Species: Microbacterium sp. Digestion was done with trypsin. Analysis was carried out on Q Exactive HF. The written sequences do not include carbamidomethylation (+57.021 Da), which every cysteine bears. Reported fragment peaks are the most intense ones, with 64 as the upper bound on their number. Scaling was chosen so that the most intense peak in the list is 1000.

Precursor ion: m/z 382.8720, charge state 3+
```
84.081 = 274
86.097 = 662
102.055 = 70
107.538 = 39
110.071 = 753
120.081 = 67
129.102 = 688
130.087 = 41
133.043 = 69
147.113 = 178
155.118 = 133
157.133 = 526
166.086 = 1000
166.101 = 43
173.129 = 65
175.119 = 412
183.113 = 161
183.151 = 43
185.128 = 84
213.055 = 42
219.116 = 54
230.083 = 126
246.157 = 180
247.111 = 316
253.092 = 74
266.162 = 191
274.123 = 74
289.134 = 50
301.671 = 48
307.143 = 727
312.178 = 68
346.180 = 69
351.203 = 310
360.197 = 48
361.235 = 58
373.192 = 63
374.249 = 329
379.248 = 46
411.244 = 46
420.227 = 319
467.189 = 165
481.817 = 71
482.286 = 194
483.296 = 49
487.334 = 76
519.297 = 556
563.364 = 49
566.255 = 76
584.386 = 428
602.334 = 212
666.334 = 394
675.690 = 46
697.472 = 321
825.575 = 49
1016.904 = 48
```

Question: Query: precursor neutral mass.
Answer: (m/z − 1.00728) × 3 = 1145.594 Da.

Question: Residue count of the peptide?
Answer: It contains 10 residues.

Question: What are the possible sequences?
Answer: HDVDVVAVHR (confident, 99%)

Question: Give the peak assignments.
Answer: imm(H) 110.071; y1 175.119; b2 253.092; y2 312.178; y3 411.244; b4 467.189; y4 482.286; b5 566.255
Looks chimeric with: AIHKLPLKAR (3+), giving b2 185.128; y2 246.157; y3 374.249; y4 487.334; b5 563.364; y5 584.386; y6 697.472